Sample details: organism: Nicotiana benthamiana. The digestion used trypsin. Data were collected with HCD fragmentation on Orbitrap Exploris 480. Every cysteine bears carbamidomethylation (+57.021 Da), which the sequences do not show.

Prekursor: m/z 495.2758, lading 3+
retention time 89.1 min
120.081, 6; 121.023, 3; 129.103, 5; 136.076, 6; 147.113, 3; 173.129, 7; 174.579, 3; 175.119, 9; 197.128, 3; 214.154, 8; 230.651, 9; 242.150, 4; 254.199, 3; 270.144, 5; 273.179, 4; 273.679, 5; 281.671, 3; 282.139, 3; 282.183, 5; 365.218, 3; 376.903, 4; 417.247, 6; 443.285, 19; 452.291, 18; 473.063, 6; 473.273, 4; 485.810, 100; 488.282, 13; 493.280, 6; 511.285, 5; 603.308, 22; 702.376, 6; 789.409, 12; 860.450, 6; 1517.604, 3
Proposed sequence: QIPATLASVDALER
ID confidence: 99%
Molecular formula: C64H110N18O22
Cleavages seen: 9 of 13
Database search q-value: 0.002
Residues whose order the peaks leave open: Q1-I2, P3-T5, L12-E13
Identified fragments: 175.119 [y_1] | 417.247 [y_3] | 488.282 [y_4] | 603.308 [y_5] | 702.376 [y_6] | 789.409 [y_7] | 860.450 [y_8] | 242.150 [b_2] | 511.285 [b_5] | 493.280 [b_5-H2O] | 214.154 [a_2] | 270.144 [int. PAT] | 282.183 [int. IPA]